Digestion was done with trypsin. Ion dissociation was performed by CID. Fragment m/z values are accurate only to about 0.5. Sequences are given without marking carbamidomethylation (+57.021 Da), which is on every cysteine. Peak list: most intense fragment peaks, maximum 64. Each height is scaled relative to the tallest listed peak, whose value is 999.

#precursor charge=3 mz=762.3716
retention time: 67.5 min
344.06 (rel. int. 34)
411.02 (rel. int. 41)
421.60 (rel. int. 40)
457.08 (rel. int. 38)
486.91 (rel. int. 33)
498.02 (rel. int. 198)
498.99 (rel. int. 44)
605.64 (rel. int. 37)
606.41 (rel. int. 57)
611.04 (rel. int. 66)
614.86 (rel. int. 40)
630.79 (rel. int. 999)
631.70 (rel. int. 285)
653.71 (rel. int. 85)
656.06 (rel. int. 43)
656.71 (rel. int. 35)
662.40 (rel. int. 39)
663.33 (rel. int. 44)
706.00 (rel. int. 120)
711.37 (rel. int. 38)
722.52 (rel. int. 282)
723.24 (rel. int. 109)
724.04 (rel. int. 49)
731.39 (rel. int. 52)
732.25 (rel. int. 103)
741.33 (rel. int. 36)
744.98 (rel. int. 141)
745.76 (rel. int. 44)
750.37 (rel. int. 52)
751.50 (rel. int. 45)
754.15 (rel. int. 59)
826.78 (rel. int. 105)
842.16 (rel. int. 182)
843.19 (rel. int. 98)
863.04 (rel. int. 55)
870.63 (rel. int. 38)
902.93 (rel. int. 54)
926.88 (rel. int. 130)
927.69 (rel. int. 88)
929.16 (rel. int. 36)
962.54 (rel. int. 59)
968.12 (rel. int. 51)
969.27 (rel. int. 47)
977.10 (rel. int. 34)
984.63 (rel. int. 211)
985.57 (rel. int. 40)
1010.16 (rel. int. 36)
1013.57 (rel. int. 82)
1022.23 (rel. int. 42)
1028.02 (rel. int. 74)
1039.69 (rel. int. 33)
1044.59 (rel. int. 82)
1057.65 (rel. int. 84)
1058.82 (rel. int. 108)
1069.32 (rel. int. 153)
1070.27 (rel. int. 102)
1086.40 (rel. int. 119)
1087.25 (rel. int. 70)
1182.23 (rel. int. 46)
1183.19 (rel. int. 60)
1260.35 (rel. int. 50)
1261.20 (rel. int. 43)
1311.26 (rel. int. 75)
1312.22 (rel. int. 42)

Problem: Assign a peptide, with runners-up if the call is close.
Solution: LGFDEAFNYKEEPDLDAALK
Confidence: 99%

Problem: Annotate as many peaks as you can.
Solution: 722.52 (b12 2+), 984.63 (y17 2+), 926.88 (y16 2+), 706.00 (y18 3+), 1086.40 (y19 2+), 826.78 (y14 2+), 1057.65 (b9 or y18 2+), 1013.57 (b18 2+), 614.86 (y11 2+)

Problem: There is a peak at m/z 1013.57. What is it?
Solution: mz=1013.57; ion=b18 2+; description=the first 18 residues (LGFDEAFNYKEEPDLDAA), charge 2+

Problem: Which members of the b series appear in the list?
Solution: b12 and b18.

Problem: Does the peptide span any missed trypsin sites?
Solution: The enzyme failed to cut after K10, giving a count of 1.

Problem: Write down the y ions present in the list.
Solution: y11, y14, y16, y17, y18 and y19.